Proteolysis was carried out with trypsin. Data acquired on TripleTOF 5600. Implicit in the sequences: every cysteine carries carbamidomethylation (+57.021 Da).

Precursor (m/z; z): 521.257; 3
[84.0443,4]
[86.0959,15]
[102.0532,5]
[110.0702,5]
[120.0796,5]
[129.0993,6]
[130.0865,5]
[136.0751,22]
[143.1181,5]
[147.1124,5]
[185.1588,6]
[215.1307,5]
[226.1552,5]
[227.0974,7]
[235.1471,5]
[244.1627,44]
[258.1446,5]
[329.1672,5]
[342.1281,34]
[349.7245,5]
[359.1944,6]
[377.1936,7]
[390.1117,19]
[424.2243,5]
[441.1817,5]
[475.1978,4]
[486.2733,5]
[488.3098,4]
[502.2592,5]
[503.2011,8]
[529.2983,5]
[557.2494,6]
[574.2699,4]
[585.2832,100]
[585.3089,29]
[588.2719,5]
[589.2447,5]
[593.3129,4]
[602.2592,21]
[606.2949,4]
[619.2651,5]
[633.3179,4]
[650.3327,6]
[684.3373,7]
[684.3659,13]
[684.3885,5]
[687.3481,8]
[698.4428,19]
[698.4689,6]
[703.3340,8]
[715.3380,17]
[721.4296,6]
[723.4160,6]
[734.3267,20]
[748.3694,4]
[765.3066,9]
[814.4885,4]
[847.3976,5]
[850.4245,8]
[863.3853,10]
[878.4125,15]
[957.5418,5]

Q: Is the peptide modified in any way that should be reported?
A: No, there is none to report.

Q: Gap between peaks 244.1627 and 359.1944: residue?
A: Observed difference: 115.0317. Matching residue: aspartate (D). Residue mass: 115.0269.

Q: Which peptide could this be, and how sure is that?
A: VLCGGDIYVPEDPK
Assignment confidence: 99%

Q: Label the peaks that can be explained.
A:
m/z 147.1124: y1 +K
m/z 244.1627: y2 +P
m/z 359.1944: y3 +D
m/z 585.2832: y5 +PE
m/z 684.3659: y6 +V
m/z 602.2592: b6
m/z 715.3380: b7 +I
m/z 878.4125: b8 +Y
m/z 130.0865: y1-NH3
m/z 226.1552: y2-H2O
m/z 687.3481: a7
m/z 342.1281: PED internal
m/z 84.0443: imm(E-H2O)
m/z 86.0959: imm(L/I)
m/z 102.0532: imm(E)
m/z 136.0751: imm(Y)

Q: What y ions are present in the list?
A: y1, y2, y3, y5 and y6.

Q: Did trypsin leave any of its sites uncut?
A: Count: 0.